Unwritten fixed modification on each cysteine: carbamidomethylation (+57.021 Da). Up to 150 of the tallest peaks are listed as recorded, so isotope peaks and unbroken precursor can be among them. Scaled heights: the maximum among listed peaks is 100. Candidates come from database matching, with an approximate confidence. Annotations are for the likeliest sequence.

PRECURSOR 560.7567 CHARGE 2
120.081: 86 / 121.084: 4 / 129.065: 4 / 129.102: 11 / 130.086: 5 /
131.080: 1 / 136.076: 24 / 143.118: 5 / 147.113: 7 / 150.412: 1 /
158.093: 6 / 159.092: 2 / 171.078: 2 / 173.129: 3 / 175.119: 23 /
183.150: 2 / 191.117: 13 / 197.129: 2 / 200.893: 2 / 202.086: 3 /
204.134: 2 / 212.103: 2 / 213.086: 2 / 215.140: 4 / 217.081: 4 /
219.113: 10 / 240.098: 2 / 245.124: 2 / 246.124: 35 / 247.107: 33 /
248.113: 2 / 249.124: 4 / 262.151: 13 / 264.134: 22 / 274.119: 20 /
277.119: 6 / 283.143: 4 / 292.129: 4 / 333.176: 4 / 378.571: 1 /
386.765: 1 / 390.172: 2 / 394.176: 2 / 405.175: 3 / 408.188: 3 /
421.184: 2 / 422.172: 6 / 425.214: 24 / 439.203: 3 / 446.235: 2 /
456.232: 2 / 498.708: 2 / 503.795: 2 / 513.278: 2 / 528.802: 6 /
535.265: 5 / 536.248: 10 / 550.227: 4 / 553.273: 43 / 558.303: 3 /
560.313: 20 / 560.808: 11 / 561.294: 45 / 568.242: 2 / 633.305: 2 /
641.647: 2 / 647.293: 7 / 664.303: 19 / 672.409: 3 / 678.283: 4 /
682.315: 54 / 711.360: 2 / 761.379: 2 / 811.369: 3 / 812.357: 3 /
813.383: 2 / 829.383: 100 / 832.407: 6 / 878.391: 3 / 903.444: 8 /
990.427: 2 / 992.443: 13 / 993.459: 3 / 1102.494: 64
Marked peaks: 175.119 y1, 262.151 y2, 425.214 y3, 553.273 y4, 682.315 y5, 829.383 y6, 992.443 y7, 292.129 b2, 568.242 b4, 158.093 y1-NH3, 245.124 y2-NH3, 408.188 y3-NH3, 535.265 y4-H2O, 536.248 y4-NH3, 664.303 y5-H2O, 811.369 y6-H2O, 812.357 y6-NH3, 274.119 b2-H2O, 421.184 b3-H2O, 422.172 b3-NH3, 550.227 b4-H2O, 678.283 b5-H2O, 264.134 a2, 249.124 internal FE-CO, 277.119 internal FE, 405.175 internal FEQ, 120.081 immonium F, 136.076 immonium Y, 121.084 immonium F+i
First choice: QYFEQYSR, high
PTMs: none; Formula: C51H69N13O16; Mass error: +0.3 ppm; Matched intensity: 58%; Bonds covered: 7 of 7; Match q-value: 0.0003; Protein: Tight junction protein 1 (TJP1, Q07157); Protein positions: 1190-1197

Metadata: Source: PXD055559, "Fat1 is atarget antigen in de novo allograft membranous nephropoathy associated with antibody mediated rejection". Species: Homo sapiens. Sample details: material: kidney allograft glomeruli (laser-microdissected, FFPE). enzyme=trypsin. Acquisition was done on Q Exactive.